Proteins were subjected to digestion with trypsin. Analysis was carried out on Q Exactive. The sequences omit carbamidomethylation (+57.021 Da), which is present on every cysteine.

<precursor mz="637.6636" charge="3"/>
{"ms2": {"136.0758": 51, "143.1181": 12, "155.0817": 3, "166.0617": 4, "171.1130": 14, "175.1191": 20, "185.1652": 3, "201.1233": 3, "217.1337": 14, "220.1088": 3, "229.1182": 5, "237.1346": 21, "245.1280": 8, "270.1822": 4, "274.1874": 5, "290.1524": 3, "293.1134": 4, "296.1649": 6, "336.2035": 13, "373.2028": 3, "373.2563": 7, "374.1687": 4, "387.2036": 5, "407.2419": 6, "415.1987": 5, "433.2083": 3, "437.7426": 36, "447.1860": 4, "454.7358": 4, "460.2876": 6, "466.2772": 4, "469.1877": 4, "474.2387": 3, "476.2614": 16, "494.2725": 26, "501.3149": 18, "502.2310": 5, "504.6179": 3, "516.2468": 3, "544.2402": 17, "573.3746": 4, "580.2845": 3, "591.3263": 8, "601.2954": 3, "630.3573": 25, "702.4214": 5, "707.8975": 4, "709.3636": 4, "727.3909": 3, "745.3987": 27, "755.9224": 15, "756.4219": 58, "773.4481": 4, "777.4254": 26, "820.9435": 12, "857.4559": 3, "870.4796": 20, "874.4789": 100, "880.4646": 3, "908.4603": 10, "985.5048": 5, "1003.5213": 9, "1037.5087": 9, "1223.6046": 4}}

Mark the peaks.
175.12 -> y1, 274.19 -> y2, 373.26 -> y3, 501.31 -> y4, 630.36 -> y5, 777.43 -> y6, 874.48 -> y7, 437.74 -> y7++, 1003.52 -> y8, 1223.60 -> y10, 709.36 -> y12++, 237.13 -> b2, 336.20 -> b3, 407.24 -> b4, 494.27 -> b5, 591.33 -> b6, 296.16 -> b6++, 745.40 -> b8, 373.20 -> b8++, 908.46 -> b9, 454.74 -> b9++, 1037.51 -> b10, 857.46 -> y7-NH3, 985.50 -> y8-H2O, 476.26 -> b5-H2O, 727.39 -> b8-H2O, 466.28 -> a5, 880.46 -> a9, 143.12 -> int VA-CO, 155.08 -> int PG, 171.11 -> int VA, 217.13 -> int PF-CO, 245.13 -> int PF, 293.11 -> int YE, 374.17 -> int EPF, 415.20 -> int PPGY, 447.19 -> int PGYE, 502.23 -> int PFEQ, 544.24 -> int PPGYE, 601.30 -> int PFEQV, 136.08 -> immonium Y

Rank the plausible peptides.
VHVASPPGYEPFEQVVR
Assignment confidence: secure
Alternatives: none

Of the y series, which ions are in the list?
y1, y2, y3, y4, y5, y6, y7, y8, y10 and y12.

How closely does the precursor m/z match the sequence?
The calculated m/z comes out at 637.6635, for an error of +0.2 ppm.